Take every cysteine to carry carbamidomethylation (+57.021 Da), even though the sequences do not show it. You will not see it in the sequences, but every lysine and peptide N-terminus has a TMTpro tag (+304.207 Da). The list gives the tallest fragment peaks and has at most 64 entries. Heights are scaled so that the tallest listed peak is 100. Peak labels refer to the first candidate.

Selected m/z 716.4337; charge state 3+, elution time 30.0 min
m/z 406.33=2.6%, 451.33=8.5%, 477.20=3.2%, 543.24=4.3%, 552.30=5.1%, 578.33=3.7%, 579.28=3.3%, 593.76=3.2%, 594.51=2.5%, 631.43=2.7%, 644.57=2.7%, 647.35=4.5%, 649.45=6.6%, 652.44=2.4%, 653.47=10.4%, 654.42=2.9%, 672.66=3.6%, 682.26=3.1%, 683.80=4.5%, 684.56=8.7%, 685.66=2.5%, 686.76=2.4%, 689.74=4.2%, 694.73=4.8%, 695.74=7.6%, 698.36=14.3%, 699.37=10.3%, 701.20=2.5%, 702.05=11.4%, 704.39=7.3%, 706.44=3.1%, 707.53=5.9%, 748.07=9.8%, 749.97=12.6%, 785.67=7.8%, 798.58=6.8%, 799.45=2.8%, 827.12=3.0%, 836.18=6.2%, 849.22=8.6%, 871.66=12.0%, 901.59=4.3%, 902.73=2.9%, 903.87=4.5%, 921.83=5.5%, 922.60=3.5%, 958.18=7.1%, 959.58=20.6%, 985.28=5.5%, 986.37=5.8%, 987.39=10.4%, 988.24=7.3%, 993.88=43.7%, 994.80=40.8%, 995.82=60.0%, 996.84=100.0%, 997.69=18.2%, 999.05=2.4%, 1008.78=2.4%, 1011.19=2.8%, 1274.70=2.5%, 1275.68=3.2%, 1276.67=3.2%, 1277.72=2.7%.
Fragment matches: {"b1": 406.33, "y1": 451.33, "b2": 477.20, "b3": 578.33, "b4-H2O": 631.43, "y6²⁺": 644.57, "b4": 649.45, "y3": 653.47, "y3 iso1": 654.42, "b5": 706.44, "b10²⁺": 748.07, "y9²⁺": 749.97, "b11²⁺": 798.58, "y11²⁺": 836.18, "b12²⁺": 849.22, "y12²⁺": 871.66}
Proposed peptides:
1. TATAGPGTTKTTK | confident
Modified residues: only the fixed ones
Calculated mass: 2146.2779 Da
Matched intensity: 17%
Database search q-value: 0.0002
Protein: Microtubule-associated protein 1B (MAP1B, P46821)
Residues the ladder does not order: P6-G7, T8-K10

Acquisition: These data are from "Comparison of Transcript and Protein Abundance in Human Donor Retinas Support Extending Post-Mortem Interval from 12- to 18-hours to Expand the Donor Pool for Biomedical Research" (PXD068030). The sample originates from Homo sapiens. Sample conditions: material: retina (macular punch inferior to fovea); mixed in multiplex: post-mortem interval 12 h and 18 h, 7 donors; fraction: high pH fraction 27% acetonitrile. Proteins were subjected to digestion with trypsin. Data were collected with CID fragmentation on Orbitrap Eclipse. Fragment m/z values are accurate only to about 0.5.